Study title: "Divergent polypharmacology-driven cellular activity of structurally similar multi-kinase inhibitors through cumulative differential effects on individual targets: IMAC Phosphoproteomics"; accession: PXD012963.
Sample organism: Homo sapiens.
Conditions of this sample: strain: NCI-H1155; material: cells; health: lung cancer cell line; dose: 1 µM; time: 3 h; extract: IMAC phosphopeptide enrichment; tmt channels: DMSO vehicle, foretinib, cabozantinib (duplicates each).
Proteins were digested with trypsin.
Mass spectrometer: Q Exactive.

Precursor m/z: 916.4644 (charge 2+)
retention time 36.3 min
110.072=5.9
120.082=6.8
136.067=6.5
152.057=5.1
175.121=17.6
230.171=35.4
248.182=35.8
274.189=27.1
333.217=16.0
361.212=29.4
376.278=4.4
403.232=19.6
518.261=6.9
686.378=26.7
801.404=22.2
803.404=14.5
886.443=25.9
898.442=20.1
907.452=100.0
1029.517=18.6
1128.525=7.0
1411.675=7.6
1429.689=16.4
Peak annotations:
m/z 175.121: y1 +R
m/z 274.189: y2 +V
m/z 403.232: y3 +E
m/z 518.261: y4 +D
m/z 803.404: y6 +RE
m/z 361.212: b1 +[+229.1629]-M
m/z 686.378: b4 +PLD
m/z 801.404: b5 +D
m/z 1029.517: b7 +LD
m/z 1429.689: b10 +RED
m/z 1128.525: y9-H2O
m/z 1411.675: b10-H2O
m/z 333.217: a1
m/z 907.452: precursor-H2O++
m/z 230.171: tag ion
Leading candidate: [+229.1629]-MPLDDLDREDEVR
Conf.: 0.99
Alternative assignments: -
Modifications: a TMT 6/10/11-plex tag on the N-terminus
Elemental formula: C73[13C]4H127N20[15N]O28S
Mass error: +8.6 ppm
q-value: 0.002
Source protein: Nuclear pore complex protein Nup107 (NUP107, P57740)
Location: 333-345
Organism: Homo sapiens
Observed mass: 1830.914 Da
Order not shown by the fragments: P2-D4, L6-D7, R8-E9